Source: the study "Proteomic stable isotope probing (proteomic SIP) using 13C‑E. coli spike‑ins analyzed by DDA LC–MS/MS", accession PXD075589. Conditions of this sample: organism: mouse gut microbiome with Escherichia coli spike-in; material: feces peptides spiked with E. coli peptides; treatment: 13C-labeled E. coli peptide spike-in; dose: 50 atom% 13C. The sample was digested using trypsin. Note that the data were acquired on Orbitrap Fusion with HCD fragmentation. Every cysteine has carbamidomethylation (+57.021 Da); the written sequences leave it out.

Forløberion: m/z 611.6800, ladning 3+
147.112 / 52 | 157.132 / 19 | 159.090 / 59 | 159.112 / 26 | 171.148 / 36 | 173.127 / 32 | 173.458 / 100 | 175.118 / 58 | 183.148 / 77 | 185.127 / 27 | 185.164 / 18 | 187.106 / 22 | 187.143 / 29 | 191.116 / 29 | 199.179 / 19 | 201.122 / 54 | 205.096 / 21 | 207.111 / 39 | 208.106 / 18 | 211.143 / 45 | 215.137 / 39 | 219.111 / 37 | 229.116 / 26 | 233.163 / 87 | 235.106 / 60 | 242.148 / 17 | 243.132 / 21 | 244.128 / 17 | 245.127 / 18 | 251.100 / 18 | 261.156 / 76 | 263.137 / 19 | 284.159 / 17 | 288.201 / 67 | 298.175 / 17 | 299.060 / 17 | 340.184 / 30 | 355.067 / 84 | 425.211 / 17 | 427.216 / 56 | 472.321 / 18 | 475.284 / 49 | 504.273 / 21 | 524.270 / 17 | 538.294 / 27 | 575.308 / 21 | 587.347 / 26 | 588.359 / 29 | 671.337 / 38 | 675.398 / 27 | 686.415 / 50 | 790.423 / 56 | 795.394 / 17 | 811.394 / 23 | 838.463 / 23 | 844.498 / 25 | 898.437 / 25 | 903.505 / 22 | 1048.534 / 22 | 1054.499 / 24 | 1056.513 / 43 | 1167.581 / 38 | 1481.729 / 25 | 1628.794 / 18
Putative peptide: VVGQDHAIDLVVDAILR (strong, 90%)
PTMs: none; Monoisotopic mass: 1832.0156 Da; Error: +1.4 ppm; Intensity explained: 13%; Bonds covered: 6 of 16; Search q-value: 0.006; Precursor neutral mass: 1832.018 Da; Residues whose order the peaks leave open: V1-L10, A14-I15
Fragment annotation: 171.15 (a(2)) | 175.12 (y(1)) | 288.20 (y(2)) | 472.32 (y(4)) | 587.35 (y(5)) | 686.42 (y(6)) | 1048.53 (b(10))